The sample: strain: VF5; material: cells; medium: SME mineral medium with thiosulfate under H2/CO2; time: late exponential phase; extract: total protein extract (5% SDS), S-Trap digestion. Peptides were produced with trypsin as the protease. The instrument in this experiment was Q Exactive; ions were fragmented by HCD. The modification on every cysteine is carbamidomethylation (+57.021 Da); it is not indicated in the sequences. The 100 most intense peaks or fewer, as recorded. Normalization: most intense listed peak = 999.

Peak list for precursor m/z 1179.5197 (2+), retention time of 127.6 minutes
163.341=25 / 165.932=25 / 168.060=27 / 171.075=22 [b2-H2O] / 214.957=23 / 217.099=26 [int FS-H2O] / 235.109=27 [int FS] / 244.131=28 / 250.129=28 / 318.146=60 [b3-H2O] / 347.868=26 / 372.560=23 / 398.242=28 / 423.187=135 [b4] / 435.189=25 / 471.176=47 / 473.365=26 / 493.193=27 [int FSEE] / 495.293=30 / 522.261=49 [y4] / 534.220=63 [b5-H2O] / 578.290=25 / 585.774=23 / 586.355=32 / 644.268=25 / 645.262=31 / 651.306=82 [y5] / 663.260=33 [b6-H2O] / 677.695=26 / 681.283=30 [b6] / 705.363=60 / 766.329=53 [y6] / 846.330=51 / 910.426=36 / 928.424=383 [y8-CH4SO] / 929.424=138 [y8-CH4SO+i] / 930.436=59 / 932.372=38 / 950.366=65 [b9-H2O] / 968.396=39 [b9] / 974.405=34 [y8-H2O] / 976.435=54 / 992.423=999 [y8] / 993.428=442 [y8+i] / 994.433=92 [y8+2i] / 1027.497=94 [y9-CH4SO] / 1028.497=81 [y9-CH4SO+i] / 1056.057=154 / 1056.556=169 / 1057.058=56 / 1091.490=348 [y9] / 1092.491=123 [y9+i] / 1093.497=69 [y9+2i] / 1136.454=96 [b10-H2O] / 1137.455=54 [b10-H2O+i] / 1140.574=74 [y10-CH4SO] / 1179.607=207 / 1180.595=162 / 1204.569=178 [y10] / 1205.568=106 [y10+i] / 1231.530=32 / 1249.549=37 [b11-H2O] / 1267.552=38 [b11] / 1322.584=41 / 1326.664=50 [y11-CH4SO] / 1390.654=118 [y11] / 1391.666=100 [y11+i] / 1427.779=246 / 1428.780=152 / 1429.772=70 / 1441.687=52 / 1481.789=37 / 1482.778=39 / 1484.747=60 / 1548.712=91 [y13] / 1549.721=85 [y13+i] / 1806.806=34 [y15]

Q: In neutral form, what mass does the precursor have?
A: 2357.025 Da, calculated as (m/z − 1.00728) × 2.

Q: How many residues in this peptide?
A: 20 residues in total.

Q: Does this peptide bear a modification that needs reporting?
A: Yes, the following: oxidation on M18.

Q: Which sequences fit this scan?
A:
- STFSEEEGTWIVPEDEVM[Oxidation]EK: 99%